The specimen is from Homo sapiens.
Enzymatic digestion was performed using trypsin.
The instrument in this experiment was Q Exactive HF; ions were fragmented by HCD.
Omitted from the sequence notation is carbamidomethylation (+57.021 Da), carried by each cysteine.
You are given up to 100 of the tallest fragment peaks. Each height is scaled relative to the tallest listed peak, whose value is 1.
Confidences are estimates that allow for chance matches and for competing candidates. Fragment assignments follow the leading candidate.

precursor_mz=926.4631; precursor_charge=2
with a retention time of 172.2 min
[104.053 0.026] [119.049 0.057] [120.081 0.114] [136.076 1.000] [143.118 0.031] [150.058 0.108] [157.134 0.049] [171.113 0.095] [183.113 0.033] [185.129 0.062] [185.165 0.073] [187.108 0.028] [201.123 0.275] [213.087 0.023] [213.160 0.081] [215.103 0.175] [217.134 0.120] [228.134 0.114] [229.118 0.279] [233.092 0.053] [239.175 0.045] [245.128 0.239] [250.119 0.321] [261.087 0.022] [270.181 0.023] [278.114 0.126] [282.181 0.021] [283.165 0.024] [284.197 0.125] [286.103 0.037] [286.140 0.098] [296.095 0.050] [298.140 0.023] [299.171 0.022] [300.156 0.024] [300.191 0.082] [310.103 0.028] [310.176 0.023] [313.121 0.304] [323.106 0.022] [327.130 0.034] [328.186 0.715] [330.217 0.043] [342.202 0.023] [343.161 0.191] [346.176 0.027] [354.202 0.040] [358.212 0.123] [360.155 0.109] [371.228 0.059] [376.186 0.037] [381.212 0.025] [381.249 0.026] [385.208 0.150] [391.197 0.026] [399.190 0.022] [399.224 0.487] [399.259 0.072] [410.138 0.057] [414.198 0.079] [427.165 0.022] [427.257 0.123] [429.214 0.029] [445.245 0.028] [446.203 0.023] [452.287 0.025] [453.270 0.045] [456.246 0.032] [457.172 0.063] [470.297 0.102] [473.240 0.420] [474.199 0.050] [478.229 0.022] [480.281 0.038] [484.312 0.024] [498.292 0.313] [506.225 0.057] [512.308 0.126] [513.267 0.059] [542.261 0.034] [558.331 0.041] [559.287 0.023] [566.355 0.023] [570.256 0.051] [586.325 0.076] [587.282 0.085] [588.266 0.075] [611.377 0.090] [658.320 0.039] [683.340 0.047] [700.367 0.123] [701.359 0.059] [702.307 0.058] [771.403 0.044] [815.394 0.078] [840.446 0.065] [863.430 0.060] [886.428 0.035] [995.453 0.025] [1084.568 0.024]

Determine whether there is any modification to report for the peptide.
The answer is no.

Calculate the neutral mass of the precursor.
First m/z − 1.00728, then × 2: 1850.912 Da.

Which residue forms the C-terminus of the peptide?
M (methionine).

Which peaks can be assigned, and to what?
y1 150.058, y2 313.121, y3 427.165, b2 215.103, b3 328.186, b4 427.257, b5 498.292, b6 611.377, b8 840.446, b10 1084.568, y3-NH3 410.138, y8-NH3 995.453, b3-H2O 310.176, b5-H2O 480.281, a2 187.108, a3 300.191, a4 399.259, a5 470.297, internal IVA 284.197, internal AIN 299.171, internal NDP 327.130, internal IDL 342.202, internal IND 343.161, internal PFI 358.212, internal DPF 360.155, internal FID 376.186, internal LNY 391.197, internal DIVA 399.224, internal AIND 414.198, internal IDLN 456.246, internal DPFI 473.240, internal NDPF 474.199, internal DLNY 506.225, internal PFIDL 586.325, internal PFIDLN 700.367, immonium M 104.053, immonium F 120.081, immonium Y 136.076

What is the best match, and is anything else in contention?
VDIVAINDPFIDLNYM (prob. 0.99)

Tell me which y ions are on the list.
y1, y2 and y3.

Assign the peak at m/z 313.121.
That peak, m/z 313.121, is y2: the last 2 residues (YM), charge 1+.

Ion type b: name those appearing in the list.
b2, b3, b4, b5, b6, b8 and b10.